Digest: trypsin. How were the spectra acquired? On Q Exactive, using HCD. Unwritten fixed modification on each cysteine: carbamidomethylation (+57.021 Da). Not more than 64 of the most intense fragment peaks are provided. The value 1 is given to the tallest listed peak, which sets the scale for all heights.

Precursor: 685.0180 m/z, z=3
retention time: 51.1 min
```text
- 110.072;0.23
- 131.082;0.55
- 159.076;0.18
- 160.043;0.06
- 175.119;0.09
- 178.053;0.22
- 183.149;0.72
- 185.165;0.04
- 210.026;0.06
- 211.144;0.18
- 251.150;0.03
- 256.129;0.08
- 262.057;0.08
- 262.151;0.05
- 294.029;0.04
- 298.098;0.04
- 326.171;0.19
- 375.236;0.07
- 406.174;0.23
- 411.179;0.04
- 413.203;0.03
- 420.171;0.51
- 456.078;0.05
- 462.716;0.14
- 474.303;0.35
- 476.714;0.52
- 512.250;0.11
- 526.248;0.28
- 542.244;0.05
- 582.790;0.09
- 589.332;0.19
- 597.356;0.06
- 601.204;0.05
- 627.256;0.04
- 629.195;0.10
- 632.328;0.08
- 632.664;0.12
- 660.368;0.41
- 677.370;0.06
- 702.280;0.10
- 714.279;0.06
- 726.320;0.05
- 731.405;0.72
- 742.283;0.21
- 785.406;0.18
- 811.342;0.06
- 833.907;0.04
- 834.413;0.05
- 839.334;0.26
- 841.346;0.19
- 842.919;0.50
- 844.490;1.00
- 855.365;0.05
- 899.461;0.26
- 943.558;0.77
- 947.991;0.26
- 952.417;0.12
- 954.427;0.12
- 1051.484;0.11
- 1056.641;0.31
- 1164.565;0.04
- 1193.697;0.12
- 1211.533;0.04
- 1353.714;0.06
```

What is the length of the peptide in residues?
Its length is 19 residues.

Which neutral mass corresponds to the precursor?
The m/z less the proton mass (1.00728), all multiplied by 3, is 2052.032 Da.

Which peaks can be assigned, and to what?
{"175.119": "y(1)", "262.151": "y(2)", "375.236": "y(3)", "474.303": "y(4)", "589.332": "y(5)", "660.368": "y(6)", "731.405": "y(7)", "844.490": "y(8)", "943.558": "y(9)", "1056.641": "y(10)", "1193.697": "y(11)", "597.356": "y(11)++", "677.370": "y(12)++", "785.406": "y(14)++", "842.919": "y(15)++", "899.461": "y(16)++", "947.991": "y(17)++", "632.328": "y(17)+++", "159.076": "b(2)", "256.129": "b(3)", "834.413": "y(15)-NH3++", "131.082": "a(2)", "183.149": "internal PI-CO", "211.144": "internal PI", "251.150": "internal HL", "298.098": "internal CH", "326.171": "internal PID", "411.179": "internal CHL", "413.203": "internal PIDS", "542.244": "internal PIDSE", "702.280": "internal PIDSEC", "110.072": "Imm-H", "632.664": "y(17)+++ isotope"}

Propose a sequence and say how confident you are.
* SAPIDSECHLVLAADVLSR (0.99)